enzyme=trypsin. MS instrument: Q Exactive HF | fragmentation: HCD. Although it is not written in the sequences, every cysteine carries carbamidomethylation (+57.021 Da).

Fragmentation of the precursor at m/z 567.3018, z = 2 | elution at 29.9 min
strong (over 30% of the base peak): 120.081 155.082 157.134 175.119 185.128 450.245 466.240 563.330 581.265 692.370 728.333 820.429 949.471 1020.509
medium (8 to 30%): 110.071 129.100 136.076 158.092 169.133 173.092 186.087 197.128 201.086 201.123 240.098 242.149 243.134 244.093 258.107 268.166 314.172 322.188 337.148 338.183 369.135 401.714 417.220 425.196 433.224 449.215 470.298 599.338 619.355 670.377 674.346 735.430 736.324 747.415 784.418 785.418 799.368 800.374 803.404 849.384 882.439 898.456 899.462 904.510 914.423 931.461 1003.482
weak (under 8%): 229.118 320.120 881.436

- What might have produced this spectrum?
  LAEQELQFR
Match confidence: very high, 99%

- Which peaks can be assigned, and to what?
  175.119 y1
322.188 y2
450.245 y3
563.330 y4
692.370 y5
820.429 y6
949.471 y7
1020.509 y8
185.128 b2
314.172 b3
158.092 y1-NH3
803.404 y6-NH3
401.714 y6-H2O^2
931.461 y7-H2O
1003.482 y8-NH3
157.134 a2
173.092 AE-CO internal
201.086 AE internal
240.098 EQ-H2O internal
242.149 LQ internal
243.134 EL internal
258.107 EQ internal
120.081 imm(F)